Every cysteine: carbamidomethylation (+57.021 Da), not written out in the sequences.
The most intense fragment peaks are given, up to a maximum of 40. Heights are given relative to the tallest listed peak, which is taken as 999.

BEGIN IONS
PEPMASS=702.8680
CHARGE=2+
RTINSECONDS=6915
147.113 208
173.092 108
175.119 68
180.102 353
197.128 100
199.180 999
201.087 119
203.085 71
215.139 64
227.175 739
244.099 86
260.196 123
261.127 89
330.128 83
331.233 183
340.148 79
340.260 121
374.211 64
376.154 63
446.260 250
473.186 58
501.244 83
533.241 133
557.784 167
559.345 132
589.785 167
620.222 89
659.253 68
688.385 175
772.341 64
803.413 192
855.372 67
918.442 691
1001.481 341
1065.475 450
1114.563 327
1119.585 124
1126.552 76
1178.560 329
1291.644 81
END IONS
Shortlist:
#1 ILLM(+15.99)DDEIDALK: almost certain
Modifications: oxidation on M4; Molecular formula: C61H105N13O22S; Error: -0.2 ppm; Matched intensity: 79%; Backbone bonds with an ion: 11 of 11; From protein: Phosphate-specific transport system accessory protein PhoU (B9G79_13525, A0A1Z3NAQ3); Residues: 149-160; Observed mass: 1403.721 Da; Order taken from the database: none
Fragment assignments:
| m/z | ion |
|---|---|
| 147.113 | y1 |
| 199.180 | a2 |
| 227.175 | b2 |
| 260.196 | y2 |
| 261.127 | int LM(+15.99) |
| 331.233 | y3 |
| 340.260 | b3 |
| 374.211 | int LLM(+15.99) |
| 376.154 | int LM(+15.99)D |
| 446.260 | y4 |
| 473.186 | int DDEI |
| 501.244 | y9-CH4SO++ |
| 533.241 | y9++ |
| 557.784 | y10-CH4SO++ |
| 559.345 | y5 |
| 589.785 | y10++ |
| 688.385 | y6 |
| 803.413 | y7 |
| 918.442 | y8 |
| 1001.481 | y9-CH4SO |
| 1065.475 | y9 |
| 1114.563 | y10-CH4SO |
| 1178.560 | y10 |
| 1291.644 | y11 |

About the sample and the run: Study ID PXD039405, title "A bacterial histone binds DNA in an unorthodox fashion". Digestion was done with trypsin. Fragmented by HCD.